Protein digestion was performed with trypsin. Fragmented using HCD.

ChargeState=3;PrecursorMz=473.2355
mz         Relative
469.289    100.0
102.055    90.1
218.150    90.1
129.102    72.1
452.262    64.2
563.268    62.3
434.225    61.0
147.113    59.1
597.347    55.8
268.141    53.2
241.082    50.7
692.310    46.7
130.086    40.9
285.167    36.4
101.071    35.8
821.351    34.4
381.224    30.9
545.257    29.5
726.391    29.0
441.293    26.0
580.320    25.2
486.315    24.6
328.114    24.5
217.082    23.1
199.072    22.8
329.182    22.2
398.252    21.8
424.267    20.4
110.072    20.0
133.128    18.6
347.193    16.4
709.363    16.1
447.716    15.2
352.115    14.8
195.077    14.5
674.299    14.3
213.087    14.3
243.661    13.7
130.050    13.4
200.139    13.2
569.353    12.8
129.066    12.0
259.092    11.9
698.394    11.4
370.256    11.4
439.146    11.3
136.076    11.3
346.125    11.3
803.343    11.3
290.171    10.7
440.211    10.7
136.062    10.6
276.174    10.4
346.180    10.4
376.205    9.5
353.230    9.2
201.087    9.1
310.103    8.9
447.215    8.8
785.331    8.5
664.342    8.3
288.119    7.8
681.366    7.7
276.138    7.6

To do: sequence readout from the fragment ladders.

Precursor m/z = 473.2355, charge = 3+, neutral mass = 1416.685 Da.

Reading from the C-terminal end, the y series starts at water plus a proton (19.018):
y1 147.113: +128.095 = K
y2 218.150: +71.037 = A
y3 347.193: +129.043 = E
y4 434.225: +87.032 = S
y5 563.268: +129.043 = E
y6 692.310: +129.042 = E
y7 821.351: +129.041 = E
What is left from the last y ion to MH+: 596.34 = an open gap

b series, read from the N-terminus, beginning at a proton (1.007):
b2 285.167: +284.160 = a gap, perhaps Q + R
b3 398.252: +113.085 = L/I
b4 469.289: +71.037 = A
b5 597.347: +128.058 = Q
b6 726.391: +129.044 = E

Together the steps give <gap 284.160>LAQEEESEAK, with each open stretch written as its mass. Each L may be isoleucine.

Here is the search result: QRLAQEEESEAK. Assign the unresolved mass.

QR weighs 284.160, for the gap of 284.160.
Calculated mass 1416.684 Da; observed 1416.685 Da.

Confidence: very strong, 99%
Ions assigned: 147.11 = y1 | 218.15 = y2 | 347.19 = y3 | 434.23 = y4 | 563.27 = y5 | 692.31 = y6 | 821.35 = y7 | 285.17 = b2 | 398.25 = b3 | 469.29 = b4 | 597.35 = b5 | 726.39 = b6 | 129.10 = y1-H2O | 130.09 = y1-NH3 | 200.14 = y2-H2O | 329.18 = y3-H2O | 545.26 = y5-H2O | 674.30 = y6-H2O | 803.34 = y7-H2O | 268.14 = b2-NH3 | 381.22 = b3-NH3 | 452.26 = b4-NH3 | 580.32 = b5-NH3 | 290.17 = b5-H2O 2+ | 709.36 = b6-NH3 | 101.07 = a1 | 370.26 = a3 | 441.29 = a4 | 569.35 = a5 | 698.39 = a6 | 199.07 = int(ES-H2O) | 201.09 = int(EA) | 217.08 = int(ES) | 241.08 = int(EE-H2O) | 259.09 = int(EE) | 288.12 = int(SEA) | 328.11 = int(EES-H2O) | 346.13 = int(EES) | 102.06 = imm(E)